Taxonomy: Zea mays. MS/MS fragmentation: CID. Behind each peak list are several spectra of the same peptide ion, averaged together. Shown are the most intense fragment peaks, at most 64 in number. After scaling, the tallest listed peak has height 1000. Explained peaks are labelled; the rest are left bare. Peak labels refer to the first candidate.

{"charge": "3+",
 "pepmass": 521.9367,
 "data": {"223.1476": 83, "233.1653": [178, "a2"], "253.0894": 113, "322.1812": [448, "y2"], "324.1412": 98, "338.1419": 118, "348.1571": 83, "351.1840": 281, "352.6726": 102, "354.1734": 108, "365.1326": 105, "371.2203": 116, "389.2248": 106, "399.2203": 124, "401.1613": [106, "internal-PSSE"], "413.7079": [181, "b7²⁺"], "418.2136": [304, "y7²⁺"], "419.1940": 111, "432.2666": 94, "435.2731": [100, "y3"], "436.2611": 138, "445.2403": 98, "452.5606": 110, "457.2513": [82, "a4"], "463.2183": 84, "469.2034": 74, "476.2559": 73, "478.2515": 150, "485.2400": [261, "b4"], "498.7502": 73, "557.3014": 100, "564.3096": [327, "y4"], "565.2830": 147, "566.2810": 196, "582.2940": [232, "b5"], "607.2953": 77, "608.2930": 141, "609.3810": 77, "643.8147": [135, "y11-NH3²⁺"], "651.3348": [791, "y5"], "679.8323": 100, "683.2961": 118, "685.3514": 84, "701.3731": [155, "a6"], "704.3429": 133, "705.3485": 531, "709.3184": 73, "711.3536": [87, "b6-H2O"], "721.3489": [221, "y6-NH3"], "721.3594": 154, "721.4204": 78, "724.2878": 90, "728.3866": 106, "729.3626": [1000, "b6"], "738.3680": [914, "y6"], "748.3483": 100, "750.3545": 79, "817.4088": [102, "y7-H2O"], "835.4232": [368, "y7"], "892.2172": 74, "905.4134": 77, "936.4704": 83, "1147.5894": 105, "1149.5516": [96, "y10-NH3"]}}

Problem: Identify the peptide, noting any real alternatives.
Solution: FLHSPFPSSEIFR
Posterior probability: 0.99
Other contenders: none

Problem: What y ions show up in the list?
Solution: y2, y3, y4, y5, y6 and y7.

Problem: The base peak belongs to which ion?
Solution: The peak at m/z 729.3626 is the ion b6, which here means the first 6 residues (FLHSPF), charge 1+.

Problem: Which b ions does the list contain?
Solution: b4, b5, b6 and b7.